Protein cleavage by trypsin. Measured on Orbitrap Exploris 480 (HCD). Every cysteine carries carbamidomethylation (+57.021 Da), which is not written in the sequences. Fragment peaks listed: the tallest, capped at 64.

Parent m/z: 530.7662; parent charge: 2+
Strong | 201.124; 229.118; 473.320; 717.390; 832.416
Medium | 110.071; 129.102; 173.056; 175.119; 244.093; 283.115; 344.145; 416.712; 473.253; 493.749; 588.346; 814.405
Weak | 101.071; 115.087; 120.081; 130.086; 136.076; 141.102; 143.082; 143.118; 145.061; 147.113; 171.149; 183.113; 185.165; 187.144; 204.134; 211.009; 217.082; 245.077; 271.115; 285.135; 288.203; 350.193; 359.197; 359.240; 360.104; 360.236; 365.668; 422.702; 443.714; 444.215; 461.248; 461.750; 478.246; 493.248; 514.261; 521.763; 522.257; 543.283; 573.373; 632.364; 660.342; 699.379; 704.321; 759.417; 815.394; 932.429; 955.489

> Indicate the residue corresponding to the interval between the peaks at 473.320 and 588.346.
Delta = 115.026; match: aspartate (D) (residue mass 115.027).

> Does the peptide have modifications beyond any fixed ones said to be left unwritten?
No, nothing to report.

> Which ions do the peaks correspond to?
- y(1), 147.113
- y(2), 204.134
- y(3), 360.236
- y(4), 473.320
- y(5), 588.346
- y(6), 717.390
- y(6)^2+, 359.197
- y(7), 832.416
- y(7)^2+, 416.712
- y(8)^2+, 473.253
- b(2), 229.118
- b(3), 344.145
- y(1)-18, 129.102
- y(1)-17, 130.086
- y(6)-18, 699.379
- y(6)-18^2+, 350.193
- y(7)-18, 814.405
- y(7)-17, 815.394
- a(2), 201.124
- precursor-18^2+, 521.763
- precursor-17^2+, 522.257
- internal DE-28, 217.082
- internal DE, 245.077
- internal DED, 360.104
- internal EDIR, 514.261

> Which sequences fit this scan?
DLDEDIRGK (high)